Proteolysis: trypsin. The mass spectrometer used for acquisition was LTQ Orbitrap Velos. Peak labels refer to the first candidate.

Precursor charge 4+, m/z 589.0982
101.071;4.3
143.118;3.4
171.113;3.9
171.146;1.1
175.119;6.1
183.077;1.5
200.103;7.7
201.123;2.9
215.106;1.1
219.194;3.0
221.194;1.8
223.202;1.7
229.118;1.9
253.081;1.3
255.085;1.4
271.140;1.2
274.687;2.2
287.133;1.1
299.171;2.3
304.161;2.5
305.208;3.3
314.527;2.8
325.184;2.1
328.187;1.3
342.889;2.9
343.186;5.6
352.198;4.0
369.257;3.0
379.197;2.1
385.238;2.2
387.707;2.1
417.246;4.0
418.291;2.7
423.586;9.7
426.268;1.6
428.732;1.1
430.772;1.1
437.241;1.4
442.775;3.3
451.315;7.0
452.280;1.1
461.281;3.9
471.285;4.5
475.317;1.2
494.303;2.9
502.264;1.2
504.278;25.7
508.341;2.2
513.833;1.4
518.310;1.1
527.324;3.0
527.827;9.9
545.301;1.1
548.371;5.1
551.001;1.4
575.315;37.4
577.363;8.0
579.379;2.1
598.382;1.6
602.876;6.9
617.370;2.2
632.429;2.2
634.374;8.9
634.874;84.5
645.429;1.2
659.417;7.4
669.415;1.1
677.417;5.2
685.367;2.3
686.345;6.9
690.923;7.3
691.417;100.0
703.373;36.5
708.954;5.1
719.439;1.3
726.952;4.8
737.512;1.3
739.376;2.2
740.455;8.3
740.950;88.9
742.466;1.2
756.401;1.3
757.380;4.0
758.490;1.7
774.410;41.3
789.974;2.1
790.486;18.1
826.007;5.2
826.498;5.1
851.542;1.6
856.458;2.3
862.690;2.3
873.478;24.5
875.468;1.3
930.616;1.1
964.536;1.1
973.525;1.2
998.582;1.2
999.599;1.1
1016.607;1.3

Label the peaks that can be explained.
175.119 y(1) +R, 304.161 y(2) +E, 417.246 y(3) +L, 504.278 y(4) +S, 575.315 y(5) +A, 703.373 y(6) +Q, 774.410 y(7) +A, 387.707 y(7)^2, 873.478 y(8) +V, 437.241 y(8)^2, 737.512 b(1) +[iTRAQ8plex]-K[iTRAQ8plex], 369.257 b(1)^2, 442.775 b(2)^2 +M[Oxidation], 471.285 b(3)^2 +G, 527.827 b(4)^2 +L, 577.363 b(5)^2 +V, 634.874 b(6)^2 +D, 691.417 b(7)^2 +L, 740.950 b(8)^2 +V, 790.486 b(9)^2 +V, 826.007 b(10)^2 +A, 287.133 y(2)-NH3, 685.367 y(6)-H2O, 686.345 y(6)-NH3, 343.186 y(6)-H2O^2, 756.401 y(7)-H2O, 757.380 y(7)-NH3, 379.197 y(7)-NH3^2, 856.458 y(8)-NH3, 428.732 y(8)-NH3^2, 1016.607 b(14)-H2O^2, 143.118 int. GL-CO, 171.113 int. GL, 200.103 int. AQ, 201.123 int. SL, 229.118 int. DL, 271.140 int. AQA, 299.171 int. VAQ, 328.187 int. LVD, 101.071 Q immonium

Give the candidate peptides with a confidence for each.
[iTRAQ8plex]-K[iTRAQ8plex]M[Oxidation]GLVDLVVAQASLER
How sure: 0.99
Competing matches: none

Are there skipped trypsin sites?
Count: 1. Location: after K1.